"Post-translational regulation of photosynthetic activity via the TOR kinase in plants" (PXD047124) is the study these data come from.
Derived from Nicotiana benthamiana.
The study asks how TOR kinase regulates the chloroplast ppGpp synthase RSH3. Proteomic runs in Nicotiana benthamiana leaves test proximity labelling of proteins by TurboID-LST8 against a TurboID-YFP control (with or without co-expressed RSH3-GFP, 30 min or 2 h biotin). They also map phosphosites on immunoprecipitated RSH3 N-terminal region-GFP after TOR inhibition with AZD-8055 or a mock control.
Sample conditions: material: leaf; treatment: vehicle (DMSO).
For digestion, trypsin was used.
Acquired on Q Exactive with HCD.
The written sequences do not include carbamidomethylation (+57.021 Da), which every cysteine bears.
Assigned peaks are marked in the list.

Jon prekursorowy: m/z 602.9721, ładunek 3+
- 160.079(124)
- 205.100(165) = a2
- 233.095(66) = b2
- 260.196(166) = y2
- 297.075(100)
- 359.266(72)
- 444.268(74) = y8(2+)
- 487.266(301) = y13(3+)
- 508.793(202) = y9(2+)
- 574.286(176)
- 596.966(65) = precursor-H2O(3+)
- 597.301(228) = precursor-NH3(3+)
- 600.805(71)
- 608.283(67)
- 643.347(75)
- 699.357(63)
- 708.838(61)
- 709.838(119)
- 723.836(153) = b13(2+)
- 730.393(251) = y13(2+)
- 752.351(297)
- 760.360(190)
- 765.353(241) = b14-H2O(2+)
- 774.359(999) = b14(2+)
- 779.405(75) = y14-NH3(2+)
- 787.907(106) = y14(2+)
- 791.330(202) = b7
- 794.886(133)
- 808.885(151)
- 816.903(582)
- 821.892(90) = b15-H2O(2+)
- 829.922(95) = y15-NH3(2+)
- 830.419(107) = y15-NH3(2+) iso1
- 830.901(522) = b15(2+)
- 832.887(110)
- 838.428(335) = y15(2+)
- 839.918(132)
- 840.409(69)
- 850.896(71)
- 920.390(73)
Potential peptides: {"MTDTRADEAERGITIK": 0.99}
Calculated monoisotopic mass: 1805.8942 Da; Error: +0.2 ppm; Matched intensity: 62%; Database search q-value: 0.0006